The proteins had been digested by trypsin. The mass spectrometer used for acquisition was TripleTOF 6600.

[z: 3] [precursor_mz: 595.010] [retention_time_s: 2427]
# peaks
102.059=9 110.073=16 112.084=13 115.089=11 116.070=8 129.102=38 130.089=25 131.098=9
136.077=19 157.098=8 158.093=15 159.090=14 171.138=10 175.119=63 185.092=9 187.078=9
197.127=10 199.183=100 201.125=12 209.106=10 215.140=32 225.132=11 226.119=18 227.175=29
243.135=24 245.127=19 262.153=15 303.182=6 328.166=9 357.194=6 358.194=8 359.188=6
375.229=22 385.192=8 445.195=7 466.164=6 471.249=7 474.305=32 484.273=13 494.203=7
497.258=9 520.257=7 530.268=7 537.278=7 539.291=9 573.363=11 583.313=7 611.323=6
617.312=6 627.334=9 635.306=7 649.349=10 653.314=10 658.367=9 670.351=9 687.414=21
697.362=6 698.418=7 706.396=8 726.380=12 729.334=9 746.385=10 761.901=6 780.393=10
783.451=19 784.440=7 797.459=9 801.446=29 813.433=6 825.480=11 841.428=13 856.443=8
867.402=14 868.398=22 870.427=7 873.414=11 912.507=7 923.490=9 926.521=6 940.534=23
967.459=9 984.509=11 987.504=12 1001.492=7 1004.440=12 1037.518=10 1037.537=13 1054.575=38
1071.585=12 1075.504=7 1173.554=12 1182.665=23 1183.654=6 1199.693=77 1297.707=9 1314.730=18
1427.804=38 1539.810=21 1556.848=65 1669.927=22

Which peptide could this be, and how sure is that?
IIELDKNRNNVVLSR (0.99)

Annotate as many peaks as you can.
y1-17 158.093
y1 175.119
a2 199.183
internal-IE-28 215.140
b2 227.175
internal-IE 243.135
y2-17 245.127
y2 262.153
y3 375.229
internal-NRN 385.192
y4 474.305
y5 573.363
y11-17^2+ 649.349
y6 687.414
y7-18 783.451
y7-17 784.440
y7 801.446
y8-17 940.534
y9-17 1054.575
y9 1071.585
y10-17 1182.665
y10 1199.693
y11-17 1297.707
y11 1314.730
y12 1427.804
y13-17 1539.810
y13 1556.848
y14 1669.927

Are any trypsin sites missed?
2, namely after K6 and R8.